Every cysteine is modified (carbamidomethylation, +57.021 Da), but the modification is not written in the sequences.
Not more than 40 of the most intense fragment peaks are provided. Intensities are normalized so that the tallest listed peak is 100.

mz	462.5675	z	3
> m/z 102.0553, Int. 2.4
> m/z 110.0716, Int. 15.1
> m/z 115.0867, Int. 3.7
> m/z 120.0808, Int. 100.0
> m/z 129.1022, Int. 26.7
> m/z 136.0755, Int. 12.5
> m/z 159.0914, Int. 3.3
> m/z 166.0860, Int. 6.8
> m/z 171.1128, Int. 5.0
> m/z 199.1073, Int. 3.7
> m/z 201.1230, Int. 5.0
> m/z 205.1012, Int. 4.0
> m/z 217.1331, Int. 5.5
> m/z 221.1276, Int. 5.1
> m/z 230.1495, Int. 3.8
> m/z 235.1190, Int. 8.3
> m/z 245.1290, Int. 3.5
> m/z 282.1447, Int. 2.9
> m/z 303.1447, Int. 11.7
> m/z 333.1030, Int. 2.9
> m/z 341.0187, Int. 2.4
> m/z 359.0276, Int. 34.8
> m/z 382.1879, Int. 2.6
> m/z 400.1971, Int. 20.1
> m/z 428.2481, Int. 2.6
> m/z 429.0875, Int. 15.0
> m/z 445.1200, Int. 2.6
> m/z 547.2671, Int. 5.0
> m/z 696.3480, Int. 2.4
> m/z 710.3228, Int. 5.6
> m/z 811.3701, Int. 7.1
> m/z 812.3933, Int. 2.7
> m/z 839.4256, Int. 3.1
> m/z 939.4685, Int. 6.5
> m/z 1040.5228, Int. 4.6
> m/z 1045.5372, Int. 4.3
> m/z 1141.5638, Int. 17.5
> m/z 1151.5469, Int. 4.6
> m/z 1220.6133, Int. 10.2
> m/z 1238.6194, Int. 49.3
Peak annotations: 166.0860 is y1 +F, 303.1447 is y2 +H, 400.1971 is y3 +P, 547.2671 is y4 +F, 710.3228 is y5 +Y, 811.3701 is y6 +T, 939.4685 is y7 +K, 1040.5228 is y8 +T, 1141.5638 is y9 +T, 1238.6194 is y10 +P, 245.1290 is b2 +FP, 839.4256 is b7, 1220.6133 is b10 +FPH, 382.1879 is y3-H2O, 217.1331 is a2, 171.1128 is PT-CO internal, 199.1073 is PT internal, 230.1495 is TK internal, 235.1190 is PH internal, 428.2481 is PTTK internal, 110.0716 is imm. H, 120.0808 is imm. F, 136.0755 is imm. Y
Hits:
1. FPTTKTYFPHF: 99%
Calculated mass: 1384.6816 Da
Share of listed intensity explained: 71%
Observed mass: 1384.681 Da
Order not shown by the fragments: none

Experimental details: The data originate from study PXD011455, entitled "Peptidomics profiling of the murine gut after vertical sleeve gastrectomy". The sample material stems from Mus musculus. Sample details: extract: 80% acetonitrile supernatant, HLB solid phase extraction, reduced and alkylated peptides. Enzyme: none (no digestion step). Tandem mass spectra were obtained on Q Exactive.